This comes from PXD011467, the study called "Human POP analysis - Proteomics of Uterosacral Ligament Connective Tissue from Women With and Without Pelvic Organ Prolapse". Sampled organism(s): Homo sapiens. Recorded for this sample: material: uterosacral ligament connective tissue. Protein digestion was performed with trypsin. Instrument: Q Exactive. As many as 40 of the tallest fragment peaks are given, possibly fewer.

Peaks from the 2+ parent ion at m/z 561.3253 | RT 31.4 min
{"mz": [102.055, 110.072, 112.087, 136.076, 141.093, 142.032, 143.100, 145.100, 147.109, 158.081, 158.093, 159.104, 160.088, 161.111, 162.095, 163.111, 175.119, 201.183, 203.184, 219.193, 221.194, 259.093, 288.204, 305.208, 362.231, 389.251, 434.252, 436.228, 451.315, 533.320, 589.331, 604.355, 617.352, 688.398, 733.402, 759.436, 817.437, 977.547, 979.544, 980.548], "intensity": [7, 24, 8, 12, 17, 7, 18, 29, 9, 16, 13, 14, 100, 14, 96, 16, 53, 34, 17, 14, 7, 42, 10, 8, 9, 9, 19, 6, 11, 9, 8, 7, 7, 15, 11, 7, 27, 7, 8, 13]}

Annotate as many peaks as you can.
immonium E 102.055, immonium R-NH3 112.087, y1-NH3 158.093, y1 175.119, y3 389.251, b1 434.252, b2 533.320, y5 589.331, b3 604.355, y6 688.398, b4 733.402

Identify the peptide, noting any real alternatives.
1. (itraq8)-EVAELTR (very strong, 98%)

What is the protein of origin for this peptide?
Spectrin beta chain, non-erythrocytic 1 (SPTBN1, Q01082), residues 833 to 839.

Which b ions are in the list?
b1, b2, b3 and b4.

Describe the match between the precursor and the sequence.
Taking 561.3270 as the calculated m/z, the error equals -3.1 ppm.

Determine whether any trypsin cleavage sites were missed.
No missed sites.